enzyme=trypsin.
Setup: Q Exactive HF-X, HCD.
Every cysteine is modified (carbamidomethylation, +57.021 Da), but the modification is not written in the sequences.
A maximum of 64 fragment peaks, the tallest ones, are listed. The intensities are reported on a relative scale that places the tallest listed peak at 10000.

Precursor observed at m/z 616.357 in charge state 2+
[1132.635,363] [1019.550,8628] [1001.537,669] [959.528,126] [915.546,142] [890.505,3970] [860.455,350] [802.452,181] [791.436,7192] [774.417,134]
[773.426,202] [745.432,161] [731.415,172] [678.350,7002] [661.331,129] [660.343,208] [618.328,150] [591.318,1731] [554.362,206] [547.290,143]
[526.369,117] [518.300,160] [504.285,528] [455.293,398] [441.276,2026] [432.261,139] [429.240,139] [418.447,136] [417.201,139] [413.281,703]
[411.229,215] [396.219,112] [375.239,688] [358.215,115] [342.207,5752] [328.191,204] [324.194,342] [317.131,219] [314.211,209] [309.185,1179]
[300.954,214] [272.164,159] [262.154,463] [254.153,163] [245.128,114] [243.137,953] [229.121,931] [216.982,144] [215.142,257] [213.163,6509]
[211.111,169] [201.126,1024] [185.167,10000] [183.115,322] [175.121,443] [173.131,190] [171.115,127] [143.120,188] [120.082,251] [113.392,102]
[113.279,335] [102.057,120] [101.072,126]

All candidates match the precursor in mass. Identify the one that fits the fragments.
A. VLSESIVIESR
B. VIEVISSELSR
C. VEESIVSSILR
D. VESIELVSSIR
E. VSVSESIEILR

B, i.e. VIEVISSELSR. b and y ion matches: 7 for A, 15 for B, 3 for C, 5 for D and 2 for E.

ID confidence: 99%
What each peak is: imm E = 102.057; IS-28 internal = 173.131; y1 = 175.121; IS-18 internal = 183.115; a2 = 185.167; IS internal = 201.126; EV-18 internal = 211.111; b2 = 213.163; IE-28 internal = 215.142; EV internal = 229.121; IE internal = 243.137; y2-17 = 245.128; y2 = 262.154; a3 = 314.211; b3-18 = 324.194; b3 = 342.207; y3-17 = 358.215; y3 = 375.239; y7^2 = 396.219; a4 = 413.281; ISSE internal = 417.201; EVIS internal = 429.240; b4 = 441.276; IEVI internal = 455.293; y4 = 504.285; a5 = 526.369; b5 = 554.362; y5 = 591.318; y6-18 = 660.343; y6 = 678.350; y7-18 = 773.426; y7-17 = 774.417; y7 = 791.436; y8 = 890.505; y9-18 = 1001.537; y9 = 1019.550; y10 = 1132.635
Likely interfering peptide: GLTVDQVTELR (2+), giving b2 = 171.115; b3 = 272.164; y4 = 518.300; y6 = 745.432; y7 = 860.455; y8 = 959.528